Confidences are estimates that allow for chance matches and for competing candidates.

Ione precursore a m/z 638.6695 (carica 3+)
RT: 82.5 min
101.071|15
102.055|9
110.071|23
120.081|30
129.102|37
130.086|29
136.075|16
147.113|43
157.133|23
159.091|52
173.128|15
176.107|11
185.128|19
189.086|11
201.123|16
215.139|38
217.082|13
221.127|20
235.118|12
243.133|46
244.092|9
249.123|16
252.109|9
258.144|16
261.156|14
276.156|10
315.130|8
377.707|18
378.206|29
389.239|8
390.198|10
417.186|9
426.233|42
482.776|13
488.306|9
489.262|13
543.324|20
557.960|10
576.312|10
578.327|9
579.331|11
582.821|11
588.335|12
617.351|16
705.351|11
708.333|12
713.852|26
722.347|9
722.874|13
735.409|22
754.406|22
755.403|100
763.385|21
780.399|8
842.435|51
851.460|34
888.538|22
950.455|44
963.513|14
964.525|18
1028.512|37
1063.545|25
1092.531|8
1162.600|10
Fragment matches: 147.113 y1 +K, 276.156 y2 +E, 389.239 y3 +I, 488.306 y4 +V, 617.351 y5 +E, 754.406 y6 +H, 377.707 y6^2+, 851.460 y7 +P, 426.233 y7^2+, 482.776 y8^2+ +L, 722.874 y12^2+, 557.960 y14^3+ +IN, 243.133 b2 +LE, 722.347 b6, 950.455 b8 +LD, 1063.545 b9 +L, 713.852 b12^2+ +PHE, 763.385 b13^2+ +V, 129.102 y1-H2O, 130.086 y1-NH3, 258.144 y2-H2O, 215.139 a2, 576.312 PHEVI internal, 705.351 PHEVIE internal, 102.055 immonium E, 110.071 immonium H
Top hit: LEINHDLDLPHEVIEK
Probability: 99%
Other possibilities: nothing close
Modified residues: none | Chemical formula: C85H136N22O28 | Precursor mass error: -1.4 ppm | Bonds covered: 11 of 15 | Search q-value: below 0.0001 | Observed mass: 1912.987 Da | Residues whose order the peaks leave open: L1-E2, I3-N4, H5-D6, L7-D8
Likely also present: IAQDIFVVENK, charge 2, m/z 638.35; its peaks: 185.128 b2, 261.156 y2, 390.198 y3, 489.262 y4, 588.335 y5, 963.513 y8

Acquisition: The protein sample was treated with trypsin for digestion. Ions fragmented via HCD.